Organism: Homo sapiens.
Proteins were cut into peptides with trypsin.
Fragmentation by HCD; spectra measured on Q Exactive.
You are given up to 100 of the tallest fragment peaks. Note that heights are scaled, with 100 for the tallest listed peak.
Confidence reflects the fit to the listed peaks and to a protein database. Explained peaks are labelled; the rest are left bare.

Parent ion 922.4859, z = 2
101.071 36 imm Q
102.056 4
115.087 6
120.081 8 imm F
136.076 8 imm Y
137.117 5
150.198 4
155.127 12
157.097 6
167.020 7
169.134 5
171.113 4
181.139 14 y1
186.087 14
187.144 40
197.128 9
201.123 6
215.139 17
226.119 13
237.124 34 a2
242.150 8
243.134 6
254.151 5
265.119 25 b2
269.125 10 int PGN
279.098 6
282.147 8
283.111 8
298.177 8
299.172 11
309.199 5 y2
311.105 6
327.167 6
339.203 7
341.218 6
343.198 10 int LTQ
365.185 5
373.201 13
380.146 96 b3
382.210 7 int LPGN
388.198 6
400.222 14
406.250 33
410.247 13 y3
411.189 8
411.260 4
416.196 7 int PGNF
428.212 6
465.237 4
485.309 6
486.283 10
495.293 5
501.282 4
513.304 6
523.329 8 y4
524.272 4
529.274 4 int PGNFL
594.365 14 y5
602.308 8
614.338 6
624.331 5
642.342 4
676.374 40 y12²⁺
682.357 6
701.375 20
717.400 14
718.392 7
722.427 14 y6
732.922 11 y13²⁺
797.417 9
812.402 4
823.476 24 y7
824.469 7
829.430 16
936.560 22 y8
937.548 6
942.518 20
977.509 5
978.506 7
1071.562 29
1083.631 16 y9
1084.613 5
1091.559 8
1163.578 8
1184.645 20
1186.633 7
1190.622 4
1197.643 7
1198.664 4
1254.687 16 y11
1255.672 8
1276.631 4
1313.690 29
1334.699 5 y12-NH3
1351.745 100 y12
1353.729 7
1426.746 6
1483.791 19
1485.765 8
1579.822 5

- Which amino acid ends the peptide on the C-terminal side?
  R = arginine.

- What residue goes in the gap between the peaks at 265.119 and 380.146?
  The residue matching the gap of 115.027 is aspartate (D), residue mass 115.027.

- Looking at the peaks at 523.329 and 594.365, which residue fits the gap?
  The residue mass of alanine (A) is 71.037, which matches the gap of 71.036.

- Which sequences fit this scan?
  TYDLPGNFLTQALTQR[+6.0201]
Confidence in the match: firm, 99%